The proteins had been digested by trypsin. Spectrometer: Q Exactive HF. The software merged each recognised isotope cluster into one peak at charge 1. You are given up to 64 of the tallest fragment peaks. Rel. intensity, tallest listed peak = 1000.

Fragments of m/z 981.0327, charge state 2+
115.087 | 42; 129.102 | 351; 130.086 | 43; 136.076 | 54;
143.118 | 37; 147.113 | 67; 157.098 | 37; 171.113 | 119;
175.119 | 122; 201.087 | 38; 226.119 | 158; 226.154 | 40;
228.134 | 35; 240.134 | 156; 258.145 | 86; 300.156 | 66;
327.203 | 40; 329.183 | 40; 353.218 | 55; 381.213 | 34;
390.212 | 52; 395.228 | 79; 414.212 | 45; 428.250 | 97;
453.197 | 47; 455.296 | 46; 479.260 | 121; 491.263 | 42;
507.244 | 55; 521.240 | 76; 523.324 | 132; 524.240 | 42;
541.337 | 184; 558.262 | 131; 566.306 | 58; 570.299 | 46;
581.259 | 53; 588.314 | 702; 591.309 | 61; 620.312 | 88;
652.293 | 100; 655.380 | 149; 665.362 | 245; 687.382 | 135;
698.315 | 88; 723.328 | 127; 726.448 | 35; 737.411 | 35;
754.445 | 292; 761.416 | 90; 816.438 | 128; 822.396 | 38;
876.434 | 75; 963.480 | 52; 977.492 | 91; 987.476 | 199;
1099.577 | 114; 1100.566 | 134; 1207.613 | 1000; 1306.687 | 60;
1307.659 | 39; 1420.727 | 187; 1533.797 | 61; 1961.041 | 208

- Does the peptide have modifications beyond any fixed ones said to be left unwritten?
  No, there is none to report.

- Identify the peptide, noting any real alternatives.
  VAEKLNVPFFEVPTGWK - 99%

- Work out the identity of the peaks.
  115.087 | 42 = ?; 129.102 | 351 = y1-H2O; 130.086 | 43 = y1-NH3; 136.076 | 54 = ?;
143.118 | 37 = a2; 147.113 | 67 = y1; 157.098 | 37 = ?; 171.113 | 119 = b2;
175.119 | 122 = ?; 201.087 | 38 = int. AE; 226.119 | 158 = ?; 226.154 | 40 = ?;
228.134 | 35 = int. LN; 240.134 | 156 = int. EK-H2O; 258.145 | 86 = int. EK; 300.156 | 66 = b3;
327.203 | 40 = int. LNV; 329.183 | 40 = int. AEK; 353.218 | 55 = ?; 381.213 | 34 = ?;
390.212 | 52 = y3; 395.228 | 79 = ?; 414.212 | 45 = ?; 428.250 | 97 = b4;
453.197 | 47 = ?; 455.296 | 46 = int. KLNV; 479.260 | 121 = ?; 491.263 | 42 = y4;
507.244 | 55 = ?; 521.240 | 76 = int. PFFE; 523.324 | 132 = b5-H2O; 524.240 | 42 = ?;
541.337 | 184 = b5; 558.262 | 131 = ?; 566.306 | 58 = ?; 570.299 | 46 = y5-H2O;
581.259 | 53 = ?; 588.314 | 702 = y5; 591.309 | 61 = ?; 620.312 | 88 = int. PFFEV;
652.293 | 100 = ?; 655.380 | 149 = b6; 665.362 | 245 = ?; 687.382 | 135 = y6;
698.315 | 88 = ?; 723.328 | 127 = ?; 726.448 | 35 = a7; 737.411 | 35 = b7-NH3;
754.445 | 292 = b7; 761.416 | 90 = ?; 816.438 | 128 = y7; 822.396 | 38 = ?;
876.434 | 75 = ?; 963.480 | 52 = y8; 977.492 | 91 = ?; 987.476 | 199 = ?;
1099.577 | 114 = ?; 1100.566 | 134 = ?; 1207.613 | 1000 = y10; 1306.687 | 60 = y11;
1307.659 | 39 = ?; 1420.727 | 187 = y12; 1533.797 | 61 = y13; 1961.041 | 208 = parent

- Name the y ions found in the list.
  y1, y3, y4, y5, y6, y7, y8, y10, y11, y12 and y13.